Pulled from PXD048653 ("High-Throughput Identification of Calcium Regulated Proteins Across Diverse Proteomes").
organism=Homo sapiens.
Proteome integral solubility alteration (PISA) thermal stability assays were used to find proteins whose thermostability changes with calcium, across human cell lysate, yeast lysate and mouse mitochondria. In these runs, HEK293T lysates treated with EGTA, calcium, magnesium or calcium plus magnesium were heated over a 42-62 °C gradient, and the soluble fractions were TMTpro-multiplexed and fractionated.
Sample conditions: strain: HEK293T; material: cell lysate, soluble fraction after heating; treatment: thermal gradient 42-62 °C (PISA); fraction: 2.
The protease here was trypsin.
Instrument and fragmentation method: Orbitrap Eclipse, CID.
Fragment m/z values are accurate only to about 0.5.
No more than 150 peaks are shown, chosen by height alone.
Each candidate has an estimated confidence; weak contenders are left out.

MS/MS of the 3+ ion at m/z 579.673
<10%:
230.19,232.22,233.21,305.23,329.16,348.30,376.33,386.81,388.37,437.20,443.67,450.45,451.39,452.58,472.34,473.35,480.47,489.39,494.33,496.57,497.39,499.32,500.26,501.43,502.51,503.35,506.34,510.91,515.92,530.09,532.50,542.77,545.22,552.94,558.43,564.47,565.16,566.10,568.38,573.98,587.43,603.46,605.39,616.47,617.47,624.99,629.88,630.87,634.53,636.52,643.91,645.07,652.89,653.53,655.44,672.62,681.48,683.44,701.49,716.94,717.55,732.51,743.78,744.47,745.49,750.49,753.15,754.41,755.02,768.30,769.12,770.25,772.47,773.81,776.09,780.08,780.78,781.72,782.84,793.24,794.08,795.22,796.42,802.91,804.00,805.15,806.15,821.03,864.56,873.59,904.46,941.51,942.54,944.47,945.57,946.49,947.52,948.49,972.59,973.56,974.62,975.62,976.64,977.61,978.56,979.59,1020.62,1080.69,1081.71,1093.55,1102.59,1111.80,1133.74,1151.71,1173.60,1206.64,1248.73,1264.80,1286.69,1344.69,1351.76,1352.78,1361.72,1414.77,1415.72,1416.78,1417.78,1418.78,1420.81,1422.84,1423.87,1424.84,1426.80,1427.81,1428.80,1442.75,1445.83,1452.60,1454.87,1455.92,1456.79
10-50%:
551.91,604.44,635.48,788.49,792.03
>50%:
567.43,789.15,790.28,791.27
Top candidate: [TMTpro]-AIDLFTDAIK[TMTpro] with a sodium ion in place of a proton (+21.982 Da) (unlocalised) [high]
Peak assignments:
  376.33 b1
  451.39 y1
  452.58 y1 M+1
  551.91 b7 2+
  564.47 y2
  567.43 y7 2+
  604.44 b3
  605.39 b3 M+1
  635.48 y3
  636.52 y3 M+1
  643.91 b9 2+
  717.55 b4
  754.41 y4-H2O